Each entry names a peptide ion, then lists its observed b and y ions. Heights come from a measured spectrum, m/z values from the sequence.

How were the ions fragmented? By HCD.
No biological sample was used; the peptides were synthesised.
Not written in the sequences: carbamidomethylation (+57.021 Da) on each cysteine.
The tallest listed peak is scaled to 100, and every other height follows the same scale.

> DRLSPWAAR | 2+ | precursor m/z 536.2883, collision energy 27
175.119;9 [y1]
272.135;4 [b2]
413.714;2 [b7²⁺]
472.251;2 [b4]
478.775;100 [y8²⁺]
600.325;7 [y5]
687.357;5 [y6]
755.383;2 [b6]
800.441;7 [y7]
826.421;4 [b7]
897.458;6 [b8]

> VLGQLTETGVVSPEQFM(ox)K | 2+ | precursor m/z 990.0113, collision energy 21
213.160;5 [b2]
294.148;5 [y2]
398.240;14 [b4]
441.217;10 [y3]
511.324;19 [b5]
569.275;5 [y4]
612.372;10 [b6]
741.414;19 [b7]
795.371;57 [y6]
842.462;14 [b8]
882.403;100 [y7]
883.935;19 [y16²⁺]
899.483;10 [b9]
981.471;95 [y8]
998.552;38 [b10]
1080.539;14 [y9]
1097.620;43 [b11]
1137.561;38 [y10]
1184.652;19 [b12]
1238.609;29 [y11]
1367.651;14 [y12]
1468.699;29 [y13]
1581.783;10 [y14]

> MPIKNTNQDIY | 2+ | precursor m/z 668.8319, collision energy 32
182.081;65 [y1]
229.101;17 [b2]
295.165;25 [y2]
342.185;32 [b3]
343.189;7 [b6²⁺]
400.210;6 [b7²⁺]
464.239;16 [b8²⁺]
470.280;11 [b4]
521.753;92 [b9²⁺]
584.323;17 [b5]
685.370;14 [b6]
799.413;21 [b7]
927.472;22 [b8]
995.479;13 [y8]
1042.499;100 [b9]
1108.563;9 [y9]
1205.616;9 [y10]

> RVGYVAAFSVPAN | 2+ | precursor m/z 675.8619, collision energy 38
133.061;15 [y1]
204.098;27 [y2]
301.151;100 [y3]
323.687;3 [b6²⁺]
359.206;3 [b7²⁺]
400.219;2 [y4]
476.262;3 [b4]
575.330;5 [b5]
646.367;11 [b6]
717.404;13 [b7]
864.473;4 [b8]
951.505;24 [b9]
1050.573;14 [b10]

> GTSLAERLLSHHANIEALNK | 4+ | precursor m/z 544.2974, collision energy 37
131.081;100 [y2²⁺]
147.113;74 [y1]
159.076;58 [b2]
246.108;2 [b3]
261.156;89 [y2]
374.240;27 [y3]
445.277;40 [y4]
505.275;60 [y9²⁺]
539.306;10 [y14³⁺]
573.804;12 [y10²⁺]
574.320;37 [y5]
577.304;3 [b16³⁺]
582.320;10 [y15³⁺]
600.983;2 [b17³⁺]
605.999;53 [y16³⁺]
617.320;5 [y11²⁺]
643.694;20 [y17³⁺]
651.849;5 [b12²⁺]
672.704;59 [y18³⁺]
673.862;5 [y12²⁺]
687.404;18 [y6]
715.373;5 [b7]
730.404;4 [y13²⁺]
744.389;6 [b14²⁺]
801.446;39 [y7]
808.455;19 [y14²⁺]
865.453;7 [b16²⁺]
872.484;53 [y8]
908.495;5 [y16²⁺]
1008.553;40 [y18²⁺]
1009.543;19 [y9]
1165.632;4 [b11]

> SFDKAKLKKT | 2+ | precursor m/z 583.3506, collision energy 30
120.066;6 [y1]
235.108;5 [b2]
248.160;20 [y2]
350.135;6 [b3]
376.255;6 [y3]
408.787;6 [y7²⁺]
459.774;8 [b8²⁺]
466.300;12 [y8²⁺]
478.230;3 [b4]
489.340;3 [y4]
523.821;100 [b9²⁺]
539.835;3 [y9²⁺]
549.267;10 [b5]
617.434;5 [y5]
677.362;6 [b6]
688.472;9 [y6]
790.446;16 [b7]
816.567;5 [y7]
918.541;14 [b8]
931.594;10 [y8]

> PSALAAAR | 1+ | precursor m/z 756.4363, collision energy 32
175.119;100 [y1]
185.092;36 [b2]
256.129;78 [b3]
369.213;17 [b4]
388.230;4 [y4]
440.250;17 [b5]
501.314;5 [y5]
511.287;19 [b6]
572.352;5 [y6]
582.325;16 [b7]

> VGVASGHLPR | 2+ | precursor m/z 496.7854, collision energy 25
157.097;13 [b2]
175.119;6 [y1]
256.166;36 [b3]
272.172;41 [y2]
290.172;2 [y5²⁺]
327.203;13 [b4]
333.688;11 [y6²⁺]
369.206;61 [y7²⁺]
385.256;15 [y3]
409.730;3 [b9²⁺]
414.235;4 [b5]
418.741;63 [y8²⁺]
447.251;100 [y9²⁺]
471.256;2 [b6]
522.315;15 [y4]
579.336;31 [y5]
608.315;8 [b7]
666.368;56 [y6]
721.399;16 [b8]
737.405;59 [y7]
836.474;7 [y8]
893.495;11 [y9]

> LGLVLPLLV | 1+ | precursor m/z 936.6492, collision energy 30
171.113;2 [b2]
231.170;22 [y2]
284.197;35 [b3]
344.254;4 [y3]
383.265;65 [b4]
441.307;100 [y4]
496.349;18 [b5]
554.391;20 [y5]
593.402;17 [b6]
706.486;23 [b7]
819.570;6 [b8]

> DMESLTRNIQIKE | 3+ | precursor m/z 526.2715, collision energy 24
148.060;4 [y1]
247.075;18 [b2]
276.155;3 [y2]
376.117;6 [b3]
389.239;2 [y3]
450.767;2 [y7²⁺]
463.149;2 [b4]
501.291;10 [y8²⁺]
517.298;5 [y4]
557.833;9 [y9²⁺]
601.349;45 [y10²⁺]
665.870;100 [y11²⁺]
731.390;2 [y12²⁺]

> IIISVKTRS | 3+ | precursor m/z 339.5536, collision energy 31
227.175;13 [b2]
246.150;5 [y4²⁺]
295.685;10 [y5²⁺]
339.201;45 [y6²⁺]
363.199;15 [y3]
395.743;30 [y7²⁺]
452.285;11 [y8²⁺]
491.294;37 [y4]
590.362;29 [y5]
677.394;100 [y6]
790.478;9 [y7]

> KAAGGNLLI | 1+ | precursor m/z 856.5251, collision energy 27
271.176;6 [b3]
385.219;11 [b5]
499.262;12 [b6]
612.346;59 [b7]
657.393;11 [y7]
725.430;100 [b8]
728.430;5 [y8]